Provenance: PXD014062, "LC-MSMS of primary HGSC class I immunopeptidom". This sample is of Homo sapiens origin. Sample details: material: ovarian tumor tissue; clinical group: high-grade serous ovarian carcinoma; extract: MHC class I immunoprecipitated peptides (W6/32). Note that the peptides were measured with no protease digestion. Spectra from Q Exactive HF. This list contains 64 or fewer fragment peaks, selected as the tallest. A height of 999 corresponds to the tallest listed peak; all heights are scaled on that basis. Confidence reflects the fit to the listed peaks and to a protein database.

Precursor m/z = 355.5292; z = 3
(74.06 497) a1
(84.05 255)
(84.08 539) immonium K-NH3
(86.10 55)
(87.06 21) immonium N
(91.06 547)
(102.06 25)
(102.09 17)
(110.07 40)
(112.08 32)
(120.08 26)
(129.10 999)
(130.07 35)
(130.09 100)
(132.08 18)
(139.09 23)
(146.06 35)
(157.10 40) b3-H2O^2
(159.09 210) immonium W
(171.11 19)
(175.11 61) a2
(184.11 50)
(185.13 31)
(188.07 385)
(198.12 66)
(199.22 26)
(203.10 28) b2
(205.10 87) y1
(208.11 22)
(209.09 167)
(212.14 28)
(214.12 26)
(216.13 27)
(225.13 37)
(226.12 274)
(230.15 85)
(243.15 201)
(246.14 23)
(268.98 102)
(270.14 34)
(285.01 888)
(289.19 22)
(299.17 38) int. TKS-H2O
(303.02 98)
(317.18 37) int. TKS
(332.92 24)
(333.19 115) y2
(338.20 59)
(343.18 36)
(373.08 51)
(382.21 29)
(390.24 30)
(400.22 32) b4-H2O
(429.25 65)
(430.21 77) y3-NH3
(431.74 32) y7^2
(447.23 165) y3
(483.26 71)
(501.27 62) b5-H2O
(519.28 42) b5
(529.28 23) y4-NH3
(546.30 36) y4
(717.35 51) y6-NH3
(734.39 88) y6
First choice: TTKSTVNKW (confidence 99%)
Mods: none | Molecular formula: C47H77N13O15 | Backbone bonds with an ion: 6 of 8 | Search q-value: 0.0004 | Protein: WD repeat-containing protein 48 (WDR48, Q8TAF3)